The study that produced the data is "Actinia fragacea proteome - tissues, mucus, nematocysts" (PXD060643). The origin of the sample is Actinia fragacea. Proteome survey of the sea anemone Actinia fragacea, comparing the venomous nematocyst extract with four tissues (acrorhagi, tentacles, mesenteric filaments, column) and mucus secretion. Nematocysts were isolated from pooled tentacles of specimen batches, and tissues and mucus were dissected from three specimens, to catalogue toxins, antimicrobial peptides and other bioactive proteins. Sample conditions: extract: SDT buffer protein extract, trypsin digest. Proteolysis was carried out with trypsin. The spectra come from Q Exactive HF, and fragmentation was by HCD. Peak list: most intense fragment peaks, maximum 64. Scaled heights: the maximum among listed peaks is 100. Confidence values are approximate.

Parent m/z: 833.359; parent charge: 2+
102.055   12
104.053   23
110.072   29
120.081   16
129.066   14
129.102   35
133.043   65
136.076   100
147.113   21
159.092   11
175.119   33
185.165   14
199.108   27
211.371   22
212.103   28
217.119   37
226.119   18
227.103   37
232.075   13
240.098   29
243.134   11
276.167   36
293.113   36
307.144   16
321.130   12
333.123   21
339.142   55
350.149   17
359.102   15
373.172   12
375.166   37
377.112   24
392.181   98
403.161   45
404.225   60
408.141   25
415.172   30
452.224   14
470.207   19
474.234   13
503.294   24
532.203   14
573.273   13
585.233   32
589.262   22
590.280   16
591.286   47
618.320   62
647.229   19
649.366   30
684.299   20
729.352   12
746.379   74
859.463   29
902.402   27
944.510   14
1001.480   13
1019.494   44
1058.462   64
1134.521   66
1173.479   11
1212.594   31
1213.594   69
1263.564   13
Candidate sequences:
1. (-17.03)-QQYEDC(+57.02)LQDVQTR [90%]
Calculated monoisotopic mass: 1664.7100 Da | Intensity explained: 43% | Bonds covered: 11 of 12 | Neutral mass: 1664.703 Da | Order taken from the database: Q1-Q2
Fragment annotation: 136.076 immonium Y; 746.379 y6; 1134.521 y9; 133.043 immonium C(cam); 618.320 y5; 404.225 y3; 403.161 b3; 1019.494 y8; 375.166 a3; 276.167 y2; 175.119 y1; 859.463 y7; 240.098 b2; 212.103 a2; 408.141 int. YED; 503.294 y4; 647.229 b5; 532.203 b4; 1001.480 y8-H2O; 1263.564 y10; 729.352 y6-NH3; 102.055 immonium E